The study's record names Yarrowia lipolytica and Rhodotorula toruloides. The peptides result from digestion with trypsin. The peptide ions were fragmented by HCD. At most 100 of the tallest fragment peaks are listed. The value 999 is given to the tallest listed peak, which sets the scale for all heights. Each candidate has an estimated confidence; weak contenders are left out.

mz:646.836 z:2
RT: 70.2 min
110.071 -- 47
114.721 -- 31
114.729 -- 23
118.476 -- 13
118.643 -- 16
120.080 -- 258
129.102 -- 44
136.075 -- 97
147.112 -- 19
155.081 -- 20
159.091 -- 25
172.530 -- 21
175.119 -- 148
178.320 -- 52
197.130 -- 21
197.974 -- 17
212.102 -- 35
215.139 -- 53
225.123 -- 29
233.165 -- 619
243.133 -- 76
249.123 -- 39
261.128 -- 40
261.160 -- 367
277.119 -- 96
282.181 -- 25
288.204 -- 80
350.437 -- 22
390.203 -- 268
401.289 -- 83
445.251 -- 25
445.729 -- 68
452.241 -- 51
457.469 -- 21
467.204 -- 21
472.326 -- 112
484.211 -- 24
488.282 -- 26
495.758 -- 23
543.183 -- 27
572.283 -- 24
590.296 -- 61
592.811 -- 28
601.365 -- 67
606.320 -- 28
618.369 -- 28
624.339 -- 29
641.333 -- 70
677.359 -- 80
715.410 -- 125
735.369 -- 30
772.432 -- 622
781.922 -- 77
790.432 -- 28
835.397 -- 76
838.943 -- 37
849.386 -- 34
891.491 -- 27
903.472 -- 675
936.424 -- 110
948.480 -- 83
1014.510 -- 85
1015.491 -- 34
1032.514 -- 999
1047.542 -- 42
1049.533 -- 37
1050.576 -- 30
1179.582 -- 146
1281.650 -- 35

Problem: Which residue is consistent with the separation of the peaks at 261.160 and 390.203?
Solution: The step is 129.043; glutamate (E) has residue mass 129.043 and matches it.

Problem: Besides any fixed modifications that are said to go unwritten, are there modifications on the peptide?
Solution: Nope.

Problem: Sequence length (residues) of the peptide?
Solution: A total of 11 residues.

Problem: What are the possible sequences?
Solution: LFEMGNEALLR
Certainty: 99%

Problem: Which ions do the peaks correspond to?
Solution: 175.119 -> y1 | 288.204 -> y2 | 401.289 -> y3 | 472.326 -> y4 | 601.365 -> y5 | 715.410 -> y6 | 772.432 -> y7 | 903.472 -> y8 | 452.241 -> y8(2+) | 1032.514 -> y9 | 1179.582 -> y10 | 590.296 -> y10(2+) | 261.160 -> b2 | 390.203 -> b3 | 1014.510 -> y9-18 | 1015.491 -> y9-17 | 233.165 -> a2 | 249.123 -> int FE-28 | 277.119 -> int FE | 120.080 -> F immonium

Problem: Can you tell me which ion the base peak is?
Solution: Identity of m/z 1032.514: y9 - the last 9 residues (EMGNEALLR), charge 1+.